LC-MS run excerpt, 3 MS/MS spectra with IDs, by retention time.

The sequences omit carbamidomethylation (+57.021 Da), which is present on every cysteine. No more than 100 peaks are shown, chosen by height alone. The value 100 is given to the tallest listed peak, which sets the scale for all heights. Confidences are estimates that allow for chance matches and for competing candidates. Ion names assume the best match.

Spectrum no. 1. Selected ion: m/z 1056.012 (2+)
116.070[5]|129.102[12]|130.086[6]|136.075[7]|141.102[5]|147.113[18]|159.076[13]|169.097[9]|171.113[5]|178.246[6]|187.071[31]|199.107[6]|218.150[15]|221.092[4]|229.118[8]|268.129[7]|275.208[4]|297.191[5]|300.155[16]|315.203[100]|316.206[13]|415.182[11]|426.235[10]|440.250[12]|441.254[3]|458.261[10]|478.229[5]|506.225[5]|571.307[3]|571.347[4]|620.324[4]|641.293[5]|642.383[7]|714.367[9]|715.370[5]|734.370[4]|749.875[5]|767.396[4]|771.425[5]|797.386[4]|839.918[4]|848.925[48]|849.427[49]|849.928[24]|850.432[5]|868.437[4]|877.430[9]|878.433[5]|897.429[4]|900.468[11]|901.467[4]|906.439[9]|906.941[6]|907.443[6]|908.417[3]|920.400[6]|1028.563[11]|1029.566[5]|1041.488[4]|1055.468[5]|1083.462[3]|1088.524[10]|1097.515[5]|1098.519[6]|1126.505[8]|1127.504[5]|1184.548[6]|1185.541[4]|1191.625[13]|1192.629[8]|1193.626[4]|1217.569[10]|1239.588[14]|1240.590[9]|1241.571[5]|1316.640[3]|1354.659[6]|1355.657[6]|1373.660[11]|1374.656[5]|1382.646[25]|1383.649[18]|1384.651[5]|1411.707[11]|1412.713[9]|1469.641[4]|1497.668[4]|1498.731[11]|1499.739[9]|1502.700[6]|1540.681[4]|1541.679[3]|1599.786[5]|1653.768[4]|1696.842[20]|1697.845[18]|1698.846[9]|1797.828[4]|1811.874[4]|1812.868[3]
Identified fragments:
- y1, 147.11
- y2, 275.21
- y5, 620.32
- y6, 767.40
- y7, 868.44
- y9, 1088.52
- y10, 1217.57
- y11, 1316.64
- y12, 1373.66
- b2, 221.09
- y1-H2O, 129.10
- y1-NH3, 130.09
- Y immonium, 136.08
- y12 M+1, 1374.66
Sequences that fit:
  YGANGFKGVEGYTFTEDKK | 0.90
PTMs: none; Explained intensity: 11%; Backbone bonds with an ion: 10 of 18; Observed mass: 2110.009 Da

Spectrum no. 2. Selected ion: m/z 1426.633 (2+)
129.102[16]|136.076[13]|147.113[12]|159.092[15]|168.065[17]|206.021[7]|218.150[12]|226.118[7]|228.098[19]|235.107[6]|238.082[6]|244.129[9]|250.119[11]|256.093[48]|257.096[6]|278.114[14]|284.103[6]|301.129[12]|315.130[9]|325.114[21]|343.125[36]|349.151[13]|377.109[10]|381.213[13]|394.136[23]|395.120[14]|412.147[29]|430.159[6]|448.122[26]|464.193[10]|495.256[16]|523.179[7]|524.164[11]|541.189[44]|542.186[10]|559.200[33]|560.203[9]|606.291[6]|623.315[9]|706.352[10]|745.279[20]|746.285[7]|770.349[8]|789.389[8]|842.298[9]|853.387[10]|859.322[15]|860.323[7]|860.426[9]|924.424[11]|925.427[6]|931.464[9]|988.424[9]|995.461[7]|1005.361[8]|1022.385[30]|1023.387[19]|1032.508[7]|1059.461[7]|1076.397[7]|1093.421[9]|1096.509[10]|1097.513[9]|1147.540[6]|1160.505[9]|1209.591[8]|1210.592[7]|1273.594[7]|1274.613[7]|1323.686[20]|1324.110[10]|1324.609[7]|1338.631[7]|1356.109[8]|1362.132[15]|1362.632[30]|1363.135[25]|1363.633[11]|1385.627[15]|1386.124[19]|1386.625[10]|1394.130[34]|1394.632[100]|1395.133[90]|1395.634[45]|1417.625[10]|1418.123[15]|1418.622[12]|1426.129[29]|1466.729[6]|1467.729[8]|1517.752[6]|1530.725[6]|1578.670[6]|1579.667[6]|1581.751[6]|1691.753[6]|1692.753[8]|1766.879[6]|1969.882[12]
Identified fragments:
- y1, 147.11
- y2, 218.15
- y3, 381.21
- y4, 495.26
- y5, 623.32
- y6, 770.35
- y8, 988.42
- y9, 1059.46
- y10, 1160.51
- y11, 1273.59
- y13, 1530.73
- b14, 1692.75
- y1-H2O, 129.10
- y5-NH3, 606.29
- y6-CH4SO, 706.35
- y7-CH4SO, 853.39
- y8-CH4SO, 924.42
- y9-CH4SO, 995.46
- y10-CH4SO, 1096.51
- y11-CH4SO, 1209.59
- y12-CH4SO, 1338.63
- y13-CH4SO, 1466.73
- y14-CH4SO, 1581.75
- b8-H2O, 1005.36
- b9-H2O, 1076.40
- p-CH4SO^2+, 1394.63
- p-H2O^2+, 1417.63
- Y immonium, 136.08
- W immonium, 159.09
- y8-CH4SO M+1, 925.43
- y10-CH4SO M+1, 1097.51
- y11-CH4SO M+1, 1210.59
- p-CH4SO^2+ M+1, 1395.13
- p-CH4SO^2+ M+2, 1395.63
- p-H2O^2+ M+1, 1418.12
- p-H2O^2+ M+2, 1418.62
- y13-CH4SO M+1, 1467.73
Sequences that fit:
  DNSNEWNYALDKELTAAM(ox)M(ox)QNYAK | 0.99
PTMs: oxidation on M18 and oxidation on M19; Explained intensity: 38%; Backbone bonds with an ion: 11 of 23; Observed mass: 2851.251 Da

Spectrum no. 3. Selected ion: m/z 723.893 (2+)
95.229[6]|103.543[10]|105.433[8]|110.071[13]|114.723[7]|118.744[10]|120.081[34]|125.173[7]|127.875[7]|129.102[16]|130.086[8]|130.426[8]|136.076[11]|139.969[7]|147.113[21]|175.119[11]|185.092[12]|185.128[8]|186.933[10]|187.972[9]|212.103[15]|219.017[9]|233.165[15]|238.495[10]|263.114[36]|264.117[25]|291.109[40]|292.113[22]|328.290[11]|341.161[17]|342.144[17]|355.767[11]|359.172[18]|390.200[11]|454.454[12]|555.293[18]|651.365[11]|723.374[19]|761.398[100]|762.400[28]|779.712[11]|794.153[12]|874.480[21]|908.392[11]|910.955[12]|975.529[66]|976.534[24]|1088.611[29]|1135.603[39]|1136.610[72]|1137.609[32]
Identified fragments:
- y1, 175.12
- y7, 761.40
- y8, 874.48
- y9, 975.53
- y10, 1088.61
- b2, 212.10
- b3, 359.17
- b3-H2O, 341.16
- b3-NH3, 342.14
- b5-H2O, 555.29
- F immonium, 120.08
- y7 M+1, 762.40
- y9 M+1, 976.53
Sequences that fit:
  NPFLTIPTSVMAR | 0.99
PTMs: none; Explained intensity: 40%; Backbone bonds with an ion: 6 of 12; Observed mass: 1445.771 Da

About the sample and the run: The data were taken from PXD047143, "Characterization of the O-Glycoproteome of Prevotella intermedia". Species: Prevotella intermedia ATCC 25611 = DSM 20706. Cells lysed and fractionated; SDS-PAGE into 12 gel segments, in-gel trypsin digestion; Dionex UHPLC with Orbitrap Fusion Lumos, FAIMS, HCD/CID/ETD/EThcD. Recorded for this sample: strain: ATCC 25611. The proteins had been digested by trypsin. Recorded on Orbitrap Fusion Lumos.